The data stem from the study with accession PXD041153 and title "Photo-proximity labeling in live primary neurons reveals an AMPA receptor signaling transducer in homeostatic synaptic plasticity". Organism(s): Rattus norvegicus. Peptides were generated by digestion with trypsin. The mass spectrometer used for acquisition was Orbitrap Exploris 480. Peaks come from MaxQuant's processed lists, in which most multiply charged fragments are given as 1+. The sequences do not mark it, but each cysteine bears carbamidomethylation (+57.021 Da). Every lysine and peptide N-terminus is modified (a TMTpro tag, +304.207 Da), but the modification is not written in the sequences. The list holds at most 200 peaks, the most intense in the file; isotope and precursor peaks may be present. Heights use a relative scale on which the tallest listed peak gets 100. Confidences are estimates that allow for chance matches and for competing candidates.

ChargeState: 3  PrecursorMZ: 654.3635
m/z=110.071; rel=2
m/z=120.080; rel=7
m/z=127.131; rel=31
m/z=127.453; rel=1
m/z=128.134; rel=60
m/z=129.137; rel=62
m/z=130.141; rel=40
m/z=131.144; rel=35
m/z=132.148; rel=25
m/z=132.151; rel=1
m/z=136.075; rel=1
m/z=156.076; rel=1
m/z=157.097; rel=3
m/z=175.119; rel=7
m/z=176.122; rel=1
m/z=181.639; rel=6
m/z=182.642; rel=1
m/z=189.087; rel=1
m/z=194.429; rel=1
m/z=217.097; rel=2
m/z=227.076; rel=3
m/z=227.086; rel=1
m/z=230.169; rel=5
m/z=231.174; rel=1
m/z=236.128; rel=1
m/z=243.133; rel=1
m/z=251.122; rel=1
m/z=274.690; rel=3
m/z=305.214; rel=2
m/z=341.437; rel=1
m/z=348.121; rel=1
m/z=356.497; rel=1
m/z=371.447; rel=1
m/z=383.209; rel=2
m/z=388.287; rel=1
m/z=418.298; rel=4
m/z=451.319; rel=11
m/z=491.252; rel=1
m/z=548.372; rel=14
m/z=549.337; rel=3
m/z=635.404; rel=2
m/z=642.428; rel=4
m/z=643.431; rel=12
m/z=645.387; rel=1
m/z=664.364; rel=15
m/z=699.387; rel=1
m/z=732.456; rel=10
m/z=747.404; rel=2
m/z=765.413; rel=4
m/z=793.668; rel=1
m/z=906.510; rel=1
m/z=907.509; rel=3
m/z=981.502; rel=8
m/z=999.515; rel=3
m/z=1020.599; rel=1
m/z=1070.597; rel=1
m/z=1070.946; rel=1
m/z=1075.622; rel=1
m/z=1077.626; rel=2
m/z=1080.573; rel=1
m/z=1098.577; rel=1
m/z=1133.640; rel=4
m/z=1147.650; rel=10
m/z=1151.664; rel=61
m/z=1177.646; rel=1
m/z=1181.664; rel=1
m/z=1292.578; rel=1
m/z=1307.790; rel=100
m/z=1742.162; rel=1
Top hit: IMN[Deamidated]TFSVMPSPK (confidence 99%)
Mods: deamidation on N3
Theoretical neutral mass: 1960.0659 Da
Precursor error: +1.4 ppm
Intensity explained: 58%
Cleavages seen: 10 of 11
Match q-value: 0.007
Measured neutral mass: 1960.069 Da
Order taken from the database: F5-S6
Matched peaks:
451.319,y1
548.372,y2
274.690,y2²⁺
635.404,y3
732.456,y4
418.298,b1
549.337,b2
664.364,b3
765.413,b4
999.515,b6
1098.577,b7
747.404,b4-H2O
981.502,b6-H2O
1080.573,b7-H2O
348.121,int MN[Deamidated]T
120.080,immonium F
305.214,tag ion
127.131,reporter
128.134,reporter
129.137,reporter
130.141,reporter
131.144,reporter
132.148,reporter
132.151,reporter